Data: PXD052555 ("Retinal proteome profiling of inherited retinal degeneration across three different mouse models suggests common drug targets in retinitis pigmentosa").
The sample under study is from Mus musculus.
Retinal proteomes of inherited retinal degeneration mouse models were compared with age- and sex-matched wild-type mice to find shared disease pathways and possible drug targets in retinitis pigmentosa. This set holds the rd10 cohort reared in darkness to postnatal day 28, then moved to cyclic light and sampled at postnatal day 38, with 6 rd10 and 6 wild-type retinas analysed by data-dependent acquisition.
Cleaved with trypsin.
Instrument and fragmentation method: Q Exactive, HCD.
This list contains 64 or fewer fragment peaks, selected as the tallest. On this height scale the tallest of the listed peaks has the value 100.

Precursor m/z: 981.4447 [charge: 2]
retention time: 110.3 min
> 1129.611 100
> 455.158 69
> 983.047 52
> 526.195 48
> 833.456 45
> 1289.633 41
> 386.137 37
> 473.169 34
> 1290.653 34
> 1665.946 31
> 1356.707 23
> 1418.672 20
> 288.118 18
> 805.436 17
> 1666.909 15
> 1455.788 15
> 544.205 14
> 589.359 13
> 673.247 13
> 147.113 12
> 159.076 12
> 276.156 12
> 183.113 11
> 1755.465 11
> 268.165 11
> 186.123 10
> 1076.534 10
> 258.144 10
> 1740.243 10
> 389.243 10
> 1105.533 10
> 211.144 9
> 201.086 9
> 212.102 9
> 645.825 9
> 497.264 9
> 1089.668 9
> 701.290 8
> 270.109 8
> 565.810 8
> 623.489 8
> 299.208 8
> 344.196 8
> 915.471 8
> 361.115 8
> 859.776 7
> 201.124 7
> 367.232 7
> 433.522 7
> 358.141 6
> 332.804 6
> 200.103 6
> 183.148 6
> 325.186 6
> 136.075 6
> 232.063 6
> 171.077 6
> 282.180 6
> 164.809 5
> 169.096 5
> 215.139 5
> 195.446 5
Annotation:
| m/z | ion |
|---|---|
| 147.113 | y_1+ +K |
| 276.156 | y_2+ +E |
| 389.243 | y_3+ +L |
| 589.359 | y_5+ +SL |
| 805.436 | y_7+ +TD |
| 1129.611 | y_10+ +PNL |
| 1289.633 | y_11+ +C[Carbamidomethyl] |
| 1418.672 | y_12+ +E |
| 386.137 | b_3+ +C[Pyro-carbamidomethyl]EL |
| 473.169 | b_4+ +S |
| 544.205 | b_5+ +A |
| 673.247 | b_6+ +E |
| 258.144 | y_2-H2O+ |
| 455.158 | b_4-H2O+ |
| 526.195 | b_5-H2O+ |
| 358.141 | a_3+ |
| 159.076 | internal-SA |
| 183.113 | internal-LS-H2O |
| 201.086 | internal-AE |
| 201.124 | internal-LS |
| 212.102 | internal-PN |
| 215.139 | internal-LT |
| 270.109 | internal-SAE-H2O |
| 288.118 | internal-SAE |
| 325.186 | internal-PNL |
| 361.115 | internal-AEC[Carbamidomethyl] |
Best candidate: C[Pyro-carbamidomethyl]ELSAEC[Carbamidomethyl]PNLTDSLLEK, 0.70